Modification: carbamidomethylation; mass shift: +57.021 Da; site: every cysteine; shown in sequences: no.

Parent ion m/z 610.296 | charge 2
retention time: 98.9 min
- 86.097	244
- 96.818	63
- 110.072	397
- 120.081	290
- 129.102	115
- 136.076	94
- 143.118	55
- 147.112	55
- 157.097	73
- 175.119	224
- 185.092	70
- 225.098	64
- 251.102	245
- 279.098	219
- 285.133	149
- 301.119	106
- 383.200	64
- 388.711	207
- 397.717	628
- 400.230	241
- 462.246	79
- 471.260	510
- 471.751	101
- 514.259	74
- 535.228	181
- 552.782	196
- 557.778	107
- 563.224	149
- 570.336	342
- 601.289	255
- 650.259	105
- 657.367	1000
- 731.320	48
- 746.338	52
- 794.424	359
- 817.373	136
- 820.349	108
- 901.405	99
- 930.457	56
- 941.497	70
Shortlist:
* N[Deamidated]YFHSVAPQR: 0.99
Modified residues: deamidation on N1 | Formula: C55H78N16O16 | Share of listed intensity explained: 73% | Neutral mass: 1218.577 Da | Order not fixed by the main ion series: V6-A7, P8-Q9
Assigned peaks: 110.072 (immonium H), 120.081 (immonium F), 136.076 (immonium Y), 175.119 (y1), 225.098 (internal HS), 251.102 (a2), 279.098 (b2), 285.133 (internal FH), 383.200 (y3-NH3), 388.711 (y7-H2O^2), 397.717 (y7^2), 400.230 (y3), 462.246 (y8-H2O^2), 535.228 (a4), 552.782 (y9^2), 563.224 (b4), 570.336 (y5), 601.289 (precursor-H2O^2), 650.259 (b5), 657.367 (y6), 731.320 (b6-H2O), 794.424 (y7), 941.497 (y8)

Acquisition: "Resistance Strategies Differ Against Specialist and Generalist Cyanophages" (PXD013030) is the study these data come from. Sample details: organism: Synechococcus; treatment: uninfected. The proteins had been digested by trypsin. Fragmentation by HCD; spectra measured on Q Exactive.